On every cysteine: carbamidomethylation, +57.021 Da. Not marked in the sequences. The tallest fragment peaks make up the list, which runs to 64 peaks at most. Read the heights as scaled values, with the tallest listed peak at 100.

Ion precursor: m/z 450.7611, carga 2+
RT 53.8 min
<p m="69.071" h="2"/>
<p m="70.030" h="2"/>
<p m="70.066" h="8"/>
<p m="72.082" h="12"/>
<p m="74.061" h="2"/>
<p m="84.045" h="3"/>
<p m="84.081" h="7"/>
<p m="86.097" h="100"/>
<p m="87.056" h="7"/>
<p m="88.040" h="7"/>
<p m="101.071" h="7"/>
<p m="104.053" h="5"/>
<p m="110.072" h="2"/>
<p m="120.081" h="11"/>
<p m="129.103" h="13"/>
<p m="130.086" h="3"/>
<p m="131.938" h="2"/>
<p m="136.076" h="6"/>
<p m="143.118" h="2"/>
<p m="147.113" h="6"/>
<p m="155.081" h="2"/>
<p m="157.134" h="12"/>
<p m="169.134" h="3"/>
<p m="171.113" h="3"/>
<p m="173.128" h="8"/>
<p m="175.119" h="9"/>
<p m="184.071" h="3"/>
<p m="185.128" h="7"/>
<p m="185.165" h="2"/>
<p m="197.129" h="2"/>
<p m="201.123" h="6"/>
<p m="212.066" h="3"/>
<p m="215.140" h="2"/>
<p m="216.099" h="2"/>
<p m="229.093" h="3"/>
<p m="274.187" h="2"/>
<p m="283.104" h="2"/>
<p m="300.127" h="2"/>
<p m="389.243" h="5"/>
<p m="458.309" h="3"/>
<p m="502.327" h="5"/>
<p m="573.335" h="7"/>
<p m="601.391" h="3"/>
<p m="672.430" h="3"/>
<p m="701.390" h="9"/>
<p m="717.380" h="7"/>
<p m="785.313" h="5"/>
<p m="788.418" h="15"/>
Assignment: NNAVILEK [98%]
Molecular formula: C39H69N11O13 | Share of listed intensity explained: 53% | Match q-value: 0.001 | Measured neutral mass: 899.508 Da
Fragment annotation:
<p m="69.071" h="2"/> "n/a"
<p m="70.030" h="2"/> "n/a"
<p m="70.066" h="8"/> "n/a"
<p m="72.082" h="12"/> "imm(V)"
<p m="74.061" h="2"/> "n/a"
<p m="84.045" h="3"/> "imm(E-H2O)"
<p m="84.081" h="7"/> "imm(K-NH3)"
<p m="86.097" h="100"/> "imm(L/I)"
<p m="87.056" h="7"/> "a1"
<p m="88.040" h="7"/> "n/a"
<p m="101.071" h="7"/> "n/a"
<p m="104.053" h="5"/> "n/a"
<p m="110.072" h="2"/> "n/a"
<p m="120.081" h="11"/> "n/a"
<p m="129.103" h="13"/> "y1-H2O"
<p m="130.086" h="3"/> "y1-NH3"
<p m="131.938" h="2"/> "n/a"
<p m="136.076" h="6"/> "n/a"
<p m="143.118" h="2"/> "int AV-CO"
<p m="147.113" h="6"/> "y1"
<p m="155.081" h="2"/> "n/a"
<p m="157.134" h="12"/> "n/a"
<p m="169.134" h="3"/> "n/a"
<p m="171.113" h="3"/> "int AV"
<p m="173.128" h="8"/> "n/a"
<p m="175.119" h="9"/> "n/a"
<p m="184.071" h="3"/> "n/a"
<p m="185.128" h="7"/> "n/a"
<p m="185.165" h="2"/> "n/a"
<p m="197.129" h="2"/> "n/a"
<p m="201.123" h="6"/> "n/a"
<p m="212.066" h="3"/> "b2-NH3"
<p m="215.140" h="2"/> "n/a"
<p m="216.099" h="2"/> "n/a"
<p m="229.093" h="3"/> "b2"
<p m="274.187" h="2"/> "n/a"
<p m="283.104" h="2"/> "b3-NH3"
<p m="300.127" h="2"/> "b3"
<p m="389.243" h="5"/> "y3"
<p m="458.309" h="3"/> "n/a"
<p m="502.327" h="5"/> "y4"
<p m="573.335" h="7"/> "n/a"
<p m="601.391" h="3"/> "y5"
<p m="672.430" h="3"/> "y6"
<p m="701.390" h="9"/> "n/a"
<p m="717.380" h="7"/> "n/a"
<p m="785.313" h="5"/> "n/a"
<p m="788.418" h="15"/> "n/a"

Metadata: Log-phase biomass pooled from duplicate cultures; SDS/HEPES lysis, DTT/iodoacetamide, magnetic bead (SP3-like) cleanup, overnight trypsin digestion; reverse-phase LC-MS/MS on a Q Exactive, technical triplicate injections, spectral counting. Sample conditions: organism: Thalassiosira pseudonana; strain: CCMP1335; material: whole cells; treatment: zinc added (no cobalt); time: log phase; medium: EDTA-buffered trace metal seawater medium. The proteins were cleaved with trypsin. Mass spectrometer: Q Exactive.